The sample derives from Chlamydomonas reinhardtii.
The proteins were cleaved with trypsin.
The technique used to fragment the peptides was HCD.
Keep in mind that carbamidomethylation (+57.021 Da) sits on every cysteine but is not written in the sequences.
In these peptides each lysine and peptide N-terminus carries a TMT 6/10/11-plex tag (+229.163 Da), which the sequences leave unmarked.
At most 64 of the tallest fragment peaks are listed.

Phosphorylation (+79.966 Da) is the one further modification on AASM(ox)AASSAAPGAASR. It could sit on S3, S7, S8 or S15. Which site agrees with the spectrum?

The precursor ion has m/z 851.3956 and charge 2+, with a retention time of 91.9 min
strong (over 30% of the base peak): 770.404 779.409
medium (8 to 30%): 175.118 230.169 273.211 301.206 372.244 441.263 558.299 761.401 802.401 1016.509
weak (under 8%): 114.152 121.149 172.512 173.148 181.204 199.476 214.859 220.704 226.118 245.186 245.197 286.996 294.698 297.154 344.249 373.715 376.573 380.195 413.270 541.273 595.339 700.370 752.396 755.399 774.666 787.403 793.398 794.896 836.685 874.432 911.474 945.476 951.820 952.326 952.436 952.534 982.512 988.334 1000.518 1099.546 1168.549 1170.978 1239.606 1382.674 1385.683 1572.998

The evidence from y(10) at 874.432, y(11) at 945.476 and y(12) at 1016.509 fits S3 and not S7. The signal assigned to y(9) at 787.403, y(10) at 874.432 and y(12) at 1016.509 is compatible with S3 and not with S8. Agreement with y(6) at 558.299, y(10) at 874.432 and y(12) at 1016.509 is found for S3 but not for S15. The residue carrying it is S3: AAS(ph)M(ox)AASSAAPGAASR.

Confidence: almost certain
Assignments: y(1) at 175.12 | int(APG) at 226.12 | tag ion at 230.17 | a(1) at 273.21 | int(AAPG) at 297.15 | b(1) at 301.21 | a(2) at 344.25 | b(2) at 372.24 | b(3)-H3PO4 at 441.26 | y(6)-NH3 at 541.27 | y(6) at 558.30 | y(8) at 700.37 | y(9) at 787.40 | parent-H3PO4++ at 802.40 | y(10) at 874.43 | y(11) at 945.48 | y(12) at 1016.51 | y(13)-CH4SO at 1099.55